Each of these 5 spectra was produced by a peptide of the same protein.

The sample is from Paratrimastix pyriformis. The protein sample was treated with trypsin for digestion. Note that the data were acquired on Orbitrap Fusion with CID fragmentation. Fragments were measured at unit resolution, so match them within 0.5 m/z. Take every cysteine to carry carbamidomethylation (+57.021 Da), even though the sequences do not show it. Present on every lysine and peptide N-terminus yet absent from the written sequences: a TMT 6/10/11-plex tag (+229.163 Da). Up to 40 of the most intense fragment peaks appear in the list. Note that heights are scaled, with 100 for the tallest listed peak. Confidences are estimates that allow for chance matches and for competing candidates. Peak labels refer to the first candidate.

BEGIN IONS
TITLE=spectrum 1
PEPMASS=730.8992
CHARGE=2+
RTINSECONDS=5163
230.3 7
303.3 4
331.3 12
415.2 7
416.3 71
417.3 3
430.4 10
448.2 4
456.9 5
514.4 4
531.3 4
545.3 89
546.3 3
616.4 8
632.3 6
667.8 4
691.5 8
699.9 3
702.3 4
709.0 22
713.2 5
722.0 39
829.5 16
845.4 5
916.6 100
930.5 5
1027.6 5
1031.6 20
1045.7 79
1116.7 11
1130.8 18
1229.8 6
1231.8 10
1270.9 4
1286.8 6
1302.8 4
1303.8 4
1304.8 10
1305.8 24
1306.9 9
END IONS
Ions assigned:
m/z 416.3: y4
m/z 531.3: y5 +D
m/z 632.3: y6 +T
m/z 845.4: y8 +NV
m/z 916.6: y9 +A
m/z 1031.6: y10 +D
m/z 1130.8: y11 +V
m/z 331.3: b1 +T
m/z 430.4: b2 +V
m/z 545.3: b3 +D
m/z 616.4: b4 +A
m/z 829.5: b6 +NV
m/z 930.5: b7 +T
m/z 1045.7: b8 +D
m/z 1116.7: b9 +A
m/z 1229.8: b10 +L
m/z 1286.8: b11 +G
m/z 514.4: y5-17
m/z 1027.6: b8-18
m/z 303.3: a1
m/z 702.3: a5
m/z 722.0: p-18^2
m/z 417.3: y4 iso1
m/z 546.3: b3 iso1
Ranked matches:
1. TVDANVTDALGR: high, 99%

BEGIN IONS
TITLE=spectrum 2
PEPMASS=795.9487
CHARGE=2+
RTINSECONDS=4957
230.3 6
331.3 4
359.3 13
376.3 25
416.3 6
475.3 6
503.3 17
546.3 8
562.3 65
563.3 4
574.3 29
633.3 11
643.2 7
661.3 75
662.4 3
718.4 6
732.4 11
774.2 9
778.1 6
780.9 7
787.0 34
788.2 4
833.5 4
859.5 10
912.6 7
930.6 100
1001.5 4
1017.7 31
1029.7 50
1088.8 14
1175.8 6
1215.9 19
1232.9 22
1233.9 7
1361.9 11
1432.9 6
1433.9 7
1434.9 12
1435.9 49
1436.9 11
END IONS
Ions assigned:
m/z 376.3: y1 +K
m/z 562.3: y2 +W
m/z 732.4: y4 +AV
m/z 833.5: y5 +T
m/z 930.6: y6 +P
m/z 1017.7: y7 +S
m/z 1088.8: y8 +A
m/z 1175.8: y9 +S
m/z 1232.9: y10 +G
m/z 359.3: b1 +E
m/z 416.3: b2 +G
m/z 503.3: b3 +S
m/z 574.3: b4 +A
m/z 859.5: b7 +SPT
m/z 1029.7: b9 +AV
m/z 1215.9: b10 +W
m/z 643.2: b5-18
m/z 331.3: a1
m/z 475.3: a3
m/z 546.3: a4
m/z 633.3: a5
m/z 1001.5: a9
m/z 661.3: b5 or y3
m/z 787.0: p-18^2
m/z 563.3: y2 iso1
m/z 1233.9: y10 iso1
Ranked matches:
1. EGSASPTAVWK: high, 99%

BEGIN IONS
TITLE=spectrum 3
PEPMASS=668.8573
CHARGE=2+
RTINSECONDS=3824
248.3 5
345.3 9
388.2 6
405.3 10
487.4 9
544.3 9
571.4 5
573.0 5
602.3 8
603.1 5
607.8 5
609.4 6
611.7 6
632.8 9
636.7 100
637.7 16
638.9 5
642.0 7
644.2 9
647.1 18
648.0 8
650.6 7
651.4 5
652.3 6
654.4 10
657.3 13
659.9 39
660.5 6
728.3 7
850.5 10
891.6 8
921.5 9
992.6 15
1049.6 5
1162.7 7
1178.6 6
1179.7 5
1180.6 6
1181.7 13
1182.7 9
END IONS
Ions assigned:
m/z 609.4: y5
m/z 850.5: y8 +GPS
m/z 921.5: y9 +A
m/z 487.4: b3 +DAA
m/z 544.3: b4 +G
m/z 728.3: b6 +PS
m/z 891.6: b7 +Y
m/z 1049.6: b9 +TG
m/z 1162.7: b10 +L
m/z 345.3: y3 or b1
m/z 992.6: y10 or b8
m/z 659.9: p-18^2
Ranked matches:
1. DAAGPSYTGLR: high, 99%

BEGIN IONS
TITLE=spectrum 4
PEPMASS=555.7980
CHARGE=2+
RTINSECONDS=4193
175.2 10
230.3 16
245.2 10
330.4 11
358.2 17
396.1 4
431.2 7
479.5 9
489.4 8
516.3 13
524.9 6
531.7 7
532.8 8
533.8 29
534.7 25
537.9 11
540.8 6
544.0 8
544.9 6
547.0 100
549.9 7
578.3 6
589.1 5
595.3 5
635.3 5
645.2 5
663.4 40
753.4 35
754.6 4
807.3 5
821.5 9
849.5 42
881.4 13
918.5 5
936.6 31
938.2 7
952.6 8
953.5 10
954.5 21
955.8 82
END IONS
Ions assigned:
m/z 175.2: y1 +R
m/z 595.3: y4 +FWS
m/z 753.4: y6 +GT
m/z 358.2: b1 +Q
m/z 516.3: b3 +GT
m/z 663.4: b4 +F
m/z 849.5: b5 +W
m/z 936.6: b6 +S
m/z 245.2: y2-17
m/z 431.2: y3-17
m/z 578.3: y4-17
m/z 645.2: b4-18
m/z 918.5: b6-18
m/z 330.4: a1
m/z 635.3: a4
m/z 821.5: a5
m/z 547.0: p-18^2
Ranked matches:
1. QGTFWSR: high, 98%

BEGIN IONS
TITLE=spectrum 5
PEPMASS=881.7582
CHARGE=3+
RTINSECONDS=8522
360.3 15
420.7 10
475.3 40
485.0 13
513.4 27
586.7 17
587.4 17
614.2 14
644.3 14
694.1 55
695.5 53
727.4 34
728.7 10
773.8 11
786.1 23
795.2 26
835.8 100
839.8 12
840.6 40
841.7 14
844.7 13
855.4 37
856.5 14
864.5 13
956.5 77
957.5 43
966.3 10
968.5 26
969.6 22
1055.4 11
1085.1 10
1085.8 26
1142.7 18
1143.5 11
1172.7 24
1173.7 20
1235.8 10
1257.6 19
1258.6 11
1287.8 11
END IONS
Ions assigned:
m/z 360.3: y3 +GQR
m/z 475.3: y4 +D
m/z 695.5: y6 +GY
m/z 855.4: y7 +C
m/z 956.5: y8 +T
m/z 1055.4: y9 +V
m/z 1257.6: y11 +DS
m/z 727.4: b5
m/z 840.6: b6 +L
m/z 968.5: b7 +Q
m/z 485.0: b7^2
m/z 513.4: b8^2 +G
m/z 1172.7: b9 +F
m/z 1287.8: b10 +D
m/z 694.1: b11^2 +V
m/z 795.2: b13^2 +DS
m/z 844.7: b14^2 +V
m/z 1085.1: b18^2
m/z 786.1: b13-18^2
m/z 835.8: b14-18^2
m/z 966.3: b16-18^2
m/z 1142.7: b19^2 or y10
m/z 841.7: b6 iso1
m/z 856.5: y7 iso1
m/z 957.5: y8 iso1
m/z 1173.7: b9 iso1
m/z 1258.6: y11 iso1
Ranked matches:
1. SPAEILQGFDVDSVTCGYDGQR: high, 99%

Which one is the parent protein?
Ankyrin repeat protein (PAPYR_10338, A0ABQ8U654).